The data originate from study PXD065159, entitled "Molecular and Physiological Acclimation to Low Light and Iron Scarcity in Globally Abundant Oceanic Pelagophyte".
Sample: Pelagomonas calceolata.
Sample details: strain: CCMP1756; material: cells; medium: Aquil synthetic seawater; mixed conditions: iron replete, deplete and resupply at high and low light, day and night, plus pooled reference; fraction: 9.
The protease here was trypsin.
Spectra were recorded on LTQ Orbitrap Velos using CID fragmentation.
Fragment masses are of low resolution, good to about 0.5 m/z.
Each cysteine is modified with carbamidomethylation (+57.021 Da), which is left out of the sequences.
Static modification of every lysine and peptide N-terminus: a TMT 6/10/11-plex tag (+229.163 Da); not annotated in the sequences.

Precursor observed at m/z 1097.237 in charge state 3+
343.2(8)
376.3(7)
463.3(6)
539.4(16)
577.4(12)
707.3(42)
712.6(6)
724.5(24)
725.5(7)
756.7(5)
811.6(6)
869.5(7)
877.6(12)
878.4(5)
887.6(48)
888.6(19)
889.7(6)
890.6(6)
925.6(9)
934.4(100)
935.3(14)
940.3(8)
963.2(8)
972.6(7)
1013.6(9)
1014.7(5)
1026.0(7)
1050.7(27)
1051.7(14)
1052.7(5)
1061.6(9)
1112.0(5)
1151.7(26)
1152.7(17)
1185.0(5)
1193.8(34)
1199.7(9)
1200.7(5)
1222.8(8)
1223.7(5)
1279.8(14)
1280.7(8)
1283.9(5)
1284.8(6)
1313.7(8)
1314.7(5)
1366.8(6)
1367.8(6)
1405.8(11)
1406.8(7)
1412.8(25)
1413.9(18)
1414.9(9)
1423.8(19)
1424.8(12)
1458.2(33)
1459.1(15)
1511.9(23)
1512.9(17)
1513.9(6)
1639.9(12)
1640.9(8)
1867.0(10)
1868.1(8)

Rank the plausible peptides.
{"LPVGGGTSDWNVVQNLGSGATYYFNSK": "99%"}

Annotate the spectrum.
m/z 343.2: b1+
m/z 376.3: y1+
m/z 463.3: y2+
m/z 539.4: b3+
m/z 577.4: y3+
m/z 712.6: y11++
m/z 724.5: y4+
m/z 725.5: y4+ 13C
m/z 756.7: b13++
m/z 869.5: y5-H2O+
m/z 877.6: b15++
m/z 887.6: y5+
m/z 888.6: y5+ 13C
m/z 934.4: b16++
m/z 1013.6: b9+
m/z 1014.7: b9+ 13C
m/z 1050.7: y6+
m/z 1051.7: y6+ 13C
m/z 1151.7: y7+
m/z 1152.7: y7+ 13C
m/z 1199.7: b10+
m/z 1200.7: b10+ 13C
m/z 1222.8: y8+
m/z 1223.7: y8+ 13C
m/z 1279.8: y9+
m/z 1280.7: y9+ 13C
m/z 1283.9: b23++
m/z 1313.7: b11+
m/z 1314.7: b11+ 13C
m/z 1366.8: y10+
m/z 1412.8: b12+
m/z 1413.9: b12+ 13C
m/z 1423.8: y11+
m/z 1424.8: y11+ 13C
m/z 1458.2: b26++
m/z 1511.9: b13+
m/z 1512.9: b13+ 13C
m/z 1639.9: b14+
m/z 1640.9: b14+ 13C
m/z 1867.0: b16+
m/z 1868.1: b16+ 13C

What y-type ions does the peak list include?
y1, y2, y3, y4, y5, y6, y7, y8, y9, y10 and y11.